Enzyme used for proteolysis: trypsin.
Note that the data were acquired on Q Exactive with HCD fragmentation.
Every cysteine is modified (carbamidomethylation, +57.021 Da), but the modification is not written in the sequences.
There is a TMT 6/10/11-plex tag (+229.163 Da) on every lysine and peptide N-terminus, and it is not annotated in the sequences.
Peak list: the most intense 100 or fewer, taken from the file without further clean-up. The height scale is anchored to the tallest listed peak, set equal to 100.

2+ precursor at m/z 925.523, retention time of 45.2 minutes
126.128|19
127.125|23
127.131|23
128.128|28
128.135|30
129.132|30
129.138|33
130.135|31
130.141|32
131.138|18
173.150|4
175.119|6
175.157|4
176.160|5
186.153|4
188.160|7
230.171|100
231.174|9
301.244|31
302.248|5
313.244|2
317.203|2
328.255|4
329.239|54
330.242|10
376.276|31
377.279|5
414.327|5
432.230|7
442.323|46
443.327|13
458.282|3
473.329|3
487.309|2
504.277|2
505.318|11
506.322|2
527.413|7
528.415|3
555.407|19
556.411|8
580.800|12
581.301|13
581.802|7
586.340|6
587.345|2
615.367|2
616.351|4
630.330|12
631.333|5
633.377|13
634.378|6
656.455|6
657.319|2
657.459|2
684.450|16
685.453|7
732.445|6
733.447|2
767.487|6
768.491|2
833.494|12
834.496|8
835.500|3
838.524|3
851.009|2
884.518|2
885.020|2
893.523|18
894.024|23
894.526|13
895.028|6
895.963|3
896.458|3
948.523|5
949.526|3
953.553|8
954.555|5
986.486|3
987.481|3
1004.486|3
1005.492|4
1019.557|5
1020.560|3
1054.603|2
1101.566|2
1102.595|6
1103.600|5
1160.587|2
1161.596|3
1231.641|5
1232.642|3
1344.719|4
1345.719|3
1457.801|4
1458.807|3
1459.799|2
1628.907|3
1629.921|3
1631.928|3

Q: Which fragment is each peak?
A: y1 +K = 376.276, y2 +E = 505.318, y3 +Q = 633.377, y4 +V = 732.445, y5 +T = 833.494, y6 +D = 948.523, y7 +A = 1019.557, b1 +V = 329.239, b2 +L = 442.323, b3 +I = 555.407, b4 +E = 684.450, y2-H2O = 487.309, y3-H2O = 615.367, y3-NH3 = 616.351, y8-CH4SO = 1102.595, y9-CH4SO = 1231.641, y10-CH4SO = 1344.719, y11-CH4SO = 1457.801, b5-CH4SO = 767.487, b6-CH4SO = 838.524, b6-H2O = 884.518, b7-CH4SO = 953.553, b8-CH4SO = 1054.603, a1 = 301.244, a2 = 414.327, a3 = 527.413, a4 = 656.455, precursor-CH4SO^2+ = 893.523, whole tag = 230.171, reporter ion = 126.128, reporter ion = 127.125, reporter ion = 127.131, reporter ion = 128.128, reporter ion = 128.135, reporter ion = 129.132, reporter ion = 129.138, reporter ion = 130.135, reporter ion = 130.141, reporter ion = 131.138, whole tag isotope = 231.174, a1 isotope = 302.248, b1 isotope = 330.242, y1 isotope = 377.279, b2 isotope = 443.327, y2 isotope = 506.322, a3 isotope = 528.415, b3 isotope = 556.411, y3 isotope = 634.378, a4 isotope = 657.459, b4 isotope = 685.453, y4 isotope = 733.447, b5-CH4SO isotope = 768.491, y5 isotope = 834.496, y5 2nd isotope = 835.500, precursor-CH4SO^2+ isotope = 894.024, precursor-CH4SO^2+ 2nd isotope = 894.526, precursor-CH4SO^2+ 3rd isotope = 895.028, y6 isotope = 949.526, b7-CH4SO isotope = 954.555, y7 isotope = 1020.560, y8-CH4SO isotope = 1103.600, y9-CH4SO isotope = 1232.642, y10-CH4SO isotope = 1345.719, y11-CH4SO isotope = 1458.807, y11-CH4SO 2nd isotope = 1459.799

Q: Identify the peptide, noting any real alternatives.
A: VLIEM(+15.99)ADTVQEK
Reliability: firm, 99%